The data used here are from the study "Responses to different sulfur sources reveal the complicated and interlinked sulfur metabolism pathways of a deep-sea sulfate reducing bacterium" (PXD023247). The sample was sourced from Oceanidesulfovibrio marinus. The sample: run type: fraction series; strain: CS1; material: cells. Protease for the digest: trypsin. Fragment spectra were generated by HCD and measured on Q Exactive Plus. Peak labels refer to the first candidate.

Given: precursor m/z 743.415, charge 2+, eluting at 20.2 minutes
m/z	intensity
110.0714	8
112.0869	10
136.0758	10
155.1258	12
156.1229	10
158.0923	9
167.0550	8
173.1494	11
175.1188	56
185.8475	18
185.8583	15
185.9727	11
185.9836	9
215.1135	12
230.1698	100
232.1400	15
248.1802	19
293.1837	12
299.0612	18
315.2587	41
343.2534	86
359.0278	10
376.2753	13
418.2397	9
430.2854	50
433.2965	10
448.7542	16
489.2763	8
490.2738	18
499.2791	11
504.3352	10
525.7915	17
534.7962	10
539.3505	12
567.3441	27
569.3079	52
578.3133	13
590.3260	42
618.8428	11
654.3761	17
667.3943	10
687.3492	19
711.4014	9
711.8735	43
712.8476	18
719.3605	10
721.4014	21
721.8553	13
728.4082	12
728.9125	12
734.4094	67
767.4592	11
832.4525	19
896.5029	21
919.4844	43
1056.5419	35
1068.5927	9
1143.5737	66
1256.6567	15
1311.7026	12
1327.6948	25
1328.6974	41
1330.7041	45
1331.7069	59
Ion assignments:
m/z 175.12: y1
m/z 232.14: y2
m/z 418.24: y4
m/z 489.28: y5
m/z 590.33: y6
m/z 719.36: y7
m/z 832.45: y8
m/z 919.48: y9
m/z 1056.54: y10
m/z 1143.57: y11
m/z 343.25: b1
m/z 430.29: b2
m/z 567.34: b3
m/z 654.38: b4
m/z 767.46: b5
m/z 896.50: b6
m/z 448.75: b6++
m/z 499.28: b7++
m/z 1068.59: b8
m/z 534.80: b8++
m/z 578.31: b9++
m/z 1311.70: b11
m/z 158.09: y1-NH3
m/z 215.11: y2-NH3
m/z 490.27: b7-H2O++
m/z 525.79: b8-H2O++
m/z 569.31: b9-H2O++
m/z 618.84: b10-H2O++
m/z 315.26: a1
m/z 539.35: a3
m/z 734.41: precursor-H2O++
m/z 110.07: H immonium
m/z 112.09: R-NH3 immonium
m/z 230.17: whole tag
Candidate sequences:
1. (tmt)-LSHSLETASVGR (99%)
Molecular formula: C60[13C]4H109N18[15N]O21
Matched intensity: 64%
Bond coverage: 11 of 11
Source protein: Deoxyguanosinetriphosphate triphosphohydrolase (E8L03_12505, A0ABX6NGE6)
Residues: 76-87
Protein's organism: Oceanidesulfovibrio marinus
Neutral mass: 1484.815 Da